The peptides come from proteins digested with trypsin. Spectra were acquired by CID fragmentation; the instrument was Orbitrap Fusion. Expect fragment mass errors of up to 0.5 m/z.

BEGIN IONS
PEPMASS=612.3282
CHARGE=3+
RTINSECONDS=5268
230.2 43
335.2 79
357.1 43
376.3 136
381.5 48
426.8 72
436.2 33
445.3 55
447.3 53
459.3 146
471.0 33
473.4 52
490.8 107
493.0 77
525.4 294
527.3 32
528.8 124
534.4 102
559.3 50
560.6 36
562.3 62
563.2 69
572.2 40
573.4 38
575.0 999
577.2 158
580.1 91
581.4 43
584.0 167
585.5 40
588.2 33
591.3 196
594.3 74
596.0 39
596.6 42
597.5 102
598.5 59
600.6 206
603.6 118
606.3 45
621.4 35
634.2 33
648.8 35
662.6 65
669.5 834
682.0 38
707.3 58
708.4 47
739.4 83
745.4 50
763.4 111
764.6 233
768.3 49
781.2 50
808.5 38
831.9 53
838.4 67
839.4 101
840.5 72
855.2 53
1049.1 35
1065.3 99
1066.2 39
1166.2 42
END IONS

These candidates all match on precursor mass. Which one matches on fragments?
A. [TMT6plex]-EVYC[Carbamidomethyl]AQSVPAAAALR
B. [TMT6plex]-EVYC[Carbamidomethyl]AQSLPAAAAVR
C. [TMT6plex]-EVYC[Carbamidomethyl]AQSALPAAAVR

Choice A ([TMT6plex]-EVYC[Carbamidomethyl]AQSVPAAAALR). Per candidate, the matched b and y ions number 10 for A, 6 for B and 7 for C.

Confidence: high
Peak labels: 335.2 -> y7²⁺, 490.8 -> b6²⁺, 525.4 -> b7-H2O²⁺, 534.4 -> b7²⁺, 575.0 -> b8-H2O²⁺, 584.0 -> b8²⁺, 621.4 -> b3, 669.5 -> y7, 763.4 -> b4-H2O, 781.2 -> b4